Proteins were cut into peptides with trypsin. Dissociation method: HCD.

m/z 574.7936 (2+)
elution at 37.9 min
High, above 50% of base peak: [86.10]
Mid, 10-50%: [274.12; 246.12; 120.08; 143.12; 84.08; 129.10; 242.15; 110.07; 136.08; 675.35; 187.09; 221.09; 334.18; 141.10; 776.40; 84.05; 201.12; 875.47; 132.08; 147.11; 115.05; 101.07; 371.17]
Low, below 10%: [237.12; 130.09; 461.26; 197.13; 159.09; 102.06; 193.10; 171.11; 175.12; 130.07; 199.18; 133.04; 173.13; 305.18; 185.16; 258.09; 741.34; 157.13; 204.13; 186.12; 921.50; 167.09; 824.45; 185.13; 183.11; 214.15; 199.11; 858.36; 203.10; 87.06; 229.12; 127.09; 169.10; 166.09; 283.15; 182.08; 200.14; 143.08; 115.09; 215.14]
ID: SWVTPC(cam)ISAK
Estimated probability: 99%
Modified residues: carbamidomethylation on C6
Molecular formula: C51H81N13O15S
Error: +2.7 ppm
Matched intensity: 45%
Cleavages seen: 5 of 9
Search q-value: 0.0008
Precursor neutral mass: 1147.573 Da
Termini: one end was not made by the enzyme
Labelled peaks:
86.10: imm(L/I)
274.12: b2
246.12: a2
84.08: imm(K-17)
129.10: y1-18
675.35: y6
776.40: y7
201.12: y2-17
875.47: y8
147.11: y1
371.17: int(PC(cam)I)
130.09: y1-17
159.09: imm(W)
133.04: imm(C(cam))
305.18: y3
200.14: y2-18